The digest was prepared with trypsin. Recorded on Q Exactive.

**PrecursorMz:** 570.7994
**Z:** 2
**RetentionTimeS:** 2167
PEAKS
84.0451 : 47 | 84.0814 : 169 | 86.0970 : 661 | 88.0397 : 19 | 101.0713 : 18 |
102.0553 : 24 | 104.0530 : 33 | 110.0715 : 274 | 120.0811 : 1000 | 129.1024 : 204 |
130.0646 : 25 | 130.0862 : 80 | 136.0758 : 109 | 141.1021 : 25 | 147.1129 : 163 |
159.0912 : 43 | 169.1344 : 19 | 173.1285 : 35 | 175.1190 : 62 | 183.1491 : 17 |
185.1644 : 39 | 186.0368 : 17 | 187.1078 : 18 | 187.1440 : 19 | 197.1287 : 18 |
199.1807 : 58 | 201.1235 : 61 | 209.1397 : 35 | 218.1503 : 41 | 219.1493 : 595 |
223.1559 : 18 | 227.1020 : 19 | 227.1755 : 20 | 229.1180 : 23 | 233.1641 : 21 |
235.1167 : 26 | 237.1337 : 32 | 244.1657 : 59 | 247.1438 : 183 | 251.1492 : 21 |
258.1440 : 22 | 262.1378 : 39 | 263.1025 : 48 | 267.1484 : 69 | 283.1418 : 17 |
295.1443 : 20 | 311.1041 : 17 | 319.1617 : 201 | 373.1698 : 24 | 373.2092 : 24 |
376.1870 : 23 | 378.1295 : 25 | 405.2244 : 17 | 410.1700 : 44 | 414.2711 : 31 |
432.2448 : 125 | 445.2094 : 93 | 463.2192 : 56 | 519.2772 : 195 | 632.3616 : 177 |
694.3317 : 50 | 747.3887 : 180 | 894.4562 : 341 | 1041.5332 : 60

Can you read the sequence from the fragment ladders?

Precursor (2+) at m/z 570.7994: neutral mass 1139.584 Da.

From the C-terminus, the y series, with water plus one proton (19.018) as its origin:
y1 147.1129: +128.0951 = K
y2 262.1378: +115.0249 = D
y3 319.1617: +57.0239 = G
y4 432.2448: +113.0831 = L/I
y5 519.2772: +87.0324 = S
y6 632.3616: +113.0844 = L/I
y7 747.3887: +115.0271 = D
y8 894.4562: +147.0675 = F
y9 1041.5332: +147.0770 = F
From: last y ion; to: whole peptide (MH+); difference: 99.06 = V

The peptide that matches is VFFDISIGDK, with a calculated mass of 1139.586 Da. Telling L from I takes more than these masses.

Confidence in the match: 99%
Peaks accounted for:
84.0814	imm(K-NH3)
86.0970	imm(L/I)
88.0397	imm(D)
120.0811	imm(F)
129.1024	y1-H2O
130.0862	y1-NH3
147.1129	y1
173.1285	int. IS-CO
201.1235	int. IS
219.1493	a2
229.1180	int. DI
247.1438	b2
258.1440	int. SIG
262.1378	y2
263.1025	int. FD
267.1484	int. FF-CO
295.1443	int. FF
319.1617	y3
373.1698	int. SIGD
376.1870	int. FDI
410.1700	int. FFD
432.2448	y4
463.2192	int. FDIS
519.2772	y5
632.3616	y6
747.3887	y7
894.4562	y8
1041.5332	y9